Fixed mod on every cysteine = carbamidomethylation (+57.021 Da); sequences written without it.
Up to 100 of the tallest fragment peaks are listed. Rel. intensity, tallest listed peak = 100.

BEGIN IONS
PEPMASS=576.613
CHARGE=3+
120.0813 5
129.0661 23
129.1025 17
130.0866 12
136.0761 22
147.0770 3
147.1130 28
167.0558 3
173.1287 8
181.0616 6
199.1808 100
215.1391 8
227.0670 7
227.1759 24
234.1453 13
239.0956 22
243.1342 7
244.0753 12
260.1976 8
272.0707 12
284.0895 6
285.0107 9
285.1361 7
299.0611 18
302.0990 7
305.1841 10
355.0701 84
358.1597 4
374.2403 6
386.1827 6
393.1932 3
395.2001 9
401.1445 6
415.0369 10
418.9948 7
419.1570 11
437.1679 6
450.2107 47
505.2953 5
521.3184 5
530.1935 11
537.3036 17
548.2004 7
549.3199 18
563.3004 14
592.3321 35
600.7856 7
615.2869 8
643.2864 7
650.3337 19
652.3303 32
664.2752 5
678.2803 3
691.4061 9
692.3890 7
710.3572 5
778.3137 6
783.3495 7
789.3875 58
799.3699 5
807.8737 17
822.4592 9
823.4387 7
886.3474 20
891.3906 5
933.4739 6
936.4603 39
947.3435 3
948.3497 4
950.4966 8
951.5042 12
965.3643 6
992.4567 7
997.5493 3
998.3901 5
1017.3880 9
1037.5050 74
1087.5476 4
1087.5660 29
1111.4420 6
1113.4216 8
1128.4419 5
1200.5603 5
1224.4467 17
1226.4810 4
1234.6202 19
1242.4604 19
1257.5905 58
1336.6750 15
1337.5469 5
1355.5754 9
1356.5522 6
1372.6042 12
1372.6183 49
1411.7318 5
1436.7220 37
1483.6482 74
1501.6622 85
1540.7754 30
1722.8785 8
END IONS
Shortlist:
1. LLEN[+0.9840]GYTFHDYNIK - very strong, 98%
Modified residues: deamidation on N4
Theoretical neutral mass: 1726.8203 Da
Matched intensity: 49%
Bond coverage: 13 of 13
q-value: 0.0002
Peak identities: 120.08 immonium F; 129.10 y1-H2O; 130.09 y1-NH3; 136.08 immonium Y; 147.11 y1; 199.18 a2; 215.14 internal-LE-CO; 227.18 b2; 243.13 internal-LE; 260.20 y2; 284.09 internal-EN[+0.9840]G-H2O; 285.14 internal-FH; 302.10 internal-EN[+0.9840]G; 358.16 internal-LEN[+0.9840]; 374.24 y3; 386.18 internal-TFH; 395.20 y6²⁺; 437.17 internal-N[+0.9840]GYT; 537.30 y4; 600.79 y9²⁺; 652.33 y5; 789.39 y6; 799.37 y13-NH3²⁺; 807.87 y13²⁺; 936.46 y7; 1037.51 y8; 1200.56 y9; 1257.59 y10; 1372.62 y11; 1483.65 y12-H2O; 1501.66 y12

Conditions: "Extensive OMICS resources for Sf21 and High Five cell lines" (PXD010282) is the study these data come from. Organisms in this study: Spodoptera frugiperda and Trichoplusia ni. Experimental condition: strain: High Five; material: cells; extract: tryptic peptides, high pH reversed-phase prefractionated; method: MaxQuant Andromeda peak list, HCD FTMS. Proteins were cut into peptides with trypsin. Fragment m/z values are singly charged equivalents where a charge could be assigned, and as recorded otherwise.